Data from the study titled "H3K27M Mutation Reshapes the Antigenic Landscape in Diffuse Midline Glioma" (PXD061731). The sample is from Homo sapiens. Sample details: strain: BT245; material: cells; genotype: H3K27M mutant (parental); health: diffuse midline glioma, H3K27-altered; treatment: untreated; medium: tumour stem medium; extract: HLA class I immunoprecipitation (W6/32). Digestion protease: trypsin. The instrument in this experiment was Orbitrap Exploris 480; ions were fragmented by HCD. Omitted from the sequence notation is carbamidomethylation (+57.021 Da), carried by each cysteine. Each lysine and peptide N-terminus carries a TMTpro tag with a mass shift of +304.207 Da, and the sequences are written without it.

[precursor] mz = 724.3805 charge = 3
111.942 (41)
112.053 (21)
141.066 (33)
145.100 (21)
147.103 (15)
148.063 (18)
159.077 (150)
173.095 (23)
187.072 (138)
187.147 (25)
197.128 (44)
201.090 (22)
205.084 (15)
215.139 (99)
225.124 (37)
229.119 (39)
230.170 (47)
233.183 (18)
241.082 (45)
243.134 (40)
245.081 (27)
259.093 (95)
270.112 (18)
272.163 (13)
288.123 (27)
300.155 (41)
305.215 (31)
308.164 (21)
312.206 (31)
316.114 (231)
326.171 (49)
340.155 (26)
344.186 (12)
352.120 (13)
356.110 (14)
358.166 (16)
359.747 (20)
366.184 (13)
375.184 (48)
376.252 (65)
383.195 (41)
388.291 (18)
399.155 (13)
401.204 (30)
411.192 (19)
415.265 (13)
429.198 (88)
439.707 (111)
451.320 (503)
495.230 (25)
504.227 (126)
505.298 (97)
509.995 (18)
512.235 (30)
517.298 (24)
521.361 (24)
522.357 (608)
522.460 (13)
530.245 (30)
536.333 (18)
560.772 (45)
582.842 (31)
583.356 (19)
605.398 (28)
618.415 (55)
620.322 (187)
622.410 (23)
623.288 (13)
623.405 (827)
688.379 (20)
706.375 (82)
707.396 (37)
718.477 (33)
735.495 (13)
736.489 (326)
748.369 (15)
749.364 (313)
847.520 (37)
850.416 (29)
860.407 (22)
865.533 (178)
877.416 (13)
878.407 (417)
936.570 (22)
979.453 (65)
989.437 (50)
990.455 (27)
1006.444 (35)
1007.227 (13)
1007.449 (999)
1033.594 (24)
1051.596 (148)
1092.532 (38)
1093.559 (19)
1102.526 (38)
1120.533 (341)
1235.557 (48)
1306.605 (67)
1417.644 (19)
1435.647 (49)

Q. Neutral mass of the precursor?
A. Neutral mass: 2170.120 Da; formula: (m/z − 1.00728) × 3.

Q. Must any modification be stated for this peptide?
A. Yes. Mods: deamidation on N8.

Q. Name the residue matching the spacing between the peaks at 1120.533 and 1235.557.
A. The interval measures 115.024 and matches asparagine (N) with deamidation, residue mass 115.027.

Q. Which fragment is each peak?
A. 451.32: y1 +K | 522.36: y2 +A | 623.41: y3 +T | 312.21: y3 2+ | 736.49: y4 +L | 865.53: y5 +E | 936.57: y6 +A | 1051.60: y7 +N[Deamidated] | 582.84: y8 2+ +I | 376.25: b1 +A | 505.30: b2 +E | 620.32: b3 +D | 749.36: b4 +E | 878.41: b5 +E | 1007.45: b6 +E | 1120.53: b7 +I | 1235.56: b8 +N[Deamidated] | 1306.61: b9 +A | 1435.65: b10 +E | 605.40: y3-H2O | 718.48: y4-H2O | 359.75: y4-H2O 2+ | 847.52: y5-H2O | 1033.59: y7-H2O | 517.30: y7-H2O 2+ | 989.44: b6-H2O | 1102.53: b7-H2O | 850.42: a5 | 979.45: a6 | 1092.53: a7 | 145.10: internal TA-CO | 159.08: internal N[Deamidated]A-CO | 173.10: internal TA | 187.07: internal N[Deamidated]A | 187.15: internal LT-CO | 197.13: internal LT-H2O | 201.09: internal AE | 215.14: internal LT | 225.12: internal EI-H2O | 229.12: internal IN[Deamidated] | 241.08: internal EE-H2O | 243.13: internal EI | 245.08: internal ED | 259.09: internal EE | 300.16: internal IN[Deamidated]A | 316.11: internal N[Deamidated]AE | 326.17: internal ELT-H2O | 340.16: internal EIN[Deamidated]-H2O | 344.19: internal ELT | 358.17: internal EIN[Deamidated] | 429.20: internal EIN[Deamidated]A | 305.22: cleaved tag | 990.46: b6-H2O isotope

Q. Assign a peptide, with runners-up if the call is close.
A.
* AEDEEEIN[Deamidated]AELTAK	0.99

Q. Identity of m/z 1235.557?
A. m/z 1235.557 is assigned as b8, that is, the first 8 residues (AEDEEEIN), charge 1+.